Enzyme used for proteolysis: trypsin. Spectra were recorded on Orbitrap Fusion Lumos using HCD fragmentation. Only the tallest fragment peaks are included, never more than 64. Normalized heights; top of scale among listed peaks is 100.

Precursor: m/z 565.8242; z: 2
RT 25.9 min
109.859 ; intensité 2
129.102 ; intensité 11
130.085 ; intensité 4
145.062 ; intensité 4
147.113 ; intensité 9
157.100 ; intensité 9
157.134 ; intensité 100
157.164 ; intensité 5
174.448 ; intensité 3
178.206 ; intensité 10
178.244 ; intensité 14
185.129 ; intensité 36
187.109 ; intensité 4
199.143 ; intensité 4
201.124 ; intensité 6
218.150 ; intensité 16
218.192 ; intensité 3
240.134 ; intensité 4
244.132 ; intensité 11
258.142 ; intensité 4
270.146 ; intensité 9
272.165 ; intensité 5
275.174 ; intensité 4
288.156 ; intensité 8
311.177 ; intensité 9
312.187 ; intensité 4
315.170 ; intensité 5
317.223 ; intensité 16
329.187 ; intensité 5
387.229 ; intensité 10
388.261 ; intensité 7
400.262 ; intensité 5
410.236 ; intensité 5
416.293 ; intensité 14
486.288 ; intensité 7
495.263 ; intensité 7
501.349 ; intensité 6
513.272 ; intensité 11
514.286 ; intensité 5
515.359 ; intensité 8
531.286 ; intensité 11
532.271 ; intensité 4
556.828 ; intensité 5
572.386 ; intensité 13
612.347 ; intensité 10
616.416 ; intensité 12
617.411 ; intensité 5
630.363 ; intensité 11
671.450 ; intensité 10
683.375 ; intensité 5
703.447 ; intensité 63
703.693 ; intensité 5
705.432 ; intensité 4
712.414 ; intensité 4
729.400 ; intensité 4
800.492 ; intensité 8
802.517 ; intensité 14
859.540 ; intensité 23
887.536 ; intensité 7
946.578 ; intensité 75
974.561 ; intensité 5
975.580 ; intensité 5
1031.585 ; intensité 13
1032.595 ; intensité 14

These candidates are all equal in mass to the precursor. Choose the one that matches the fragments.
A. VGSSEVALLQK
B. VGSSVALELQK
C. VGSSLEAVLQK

VGSSEVALLQK (A). The b and y ion matches total 12 for A, 9 for B and 9 for C.

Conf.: 99%
Labelled peaks:
m/z 147.113: y1+
m/z 275.174: y2+
m/z 388.261: y3+
m/z 501.349: y4+
m/z 572.386: y5+
m/z 671.450: y6+
m/z 800.492: y7+
m/z 887.536: y8+
m/z 974.561: y9+
m/z 1031.585: y10+
m/z 157.100: b2+
m/z 244.132: b3+
m/z 130.085: y1-NH3+
m/z 258.142: y2-NH3+
m/z 129.102: a2+
m/z 556.828: precursor-H2O++
m/z 1032.595: y10+ M+1
Probable co-eluting peptide: ALSGVSTVVVAK (2+), giving b2+ 185.129, b3+ 272.165, y3+ 317.223, b4+ 329.187, y4+ 416.293, y5+ 515.359, y7+ 703.447, y8+ 802.517, y9+ 859.540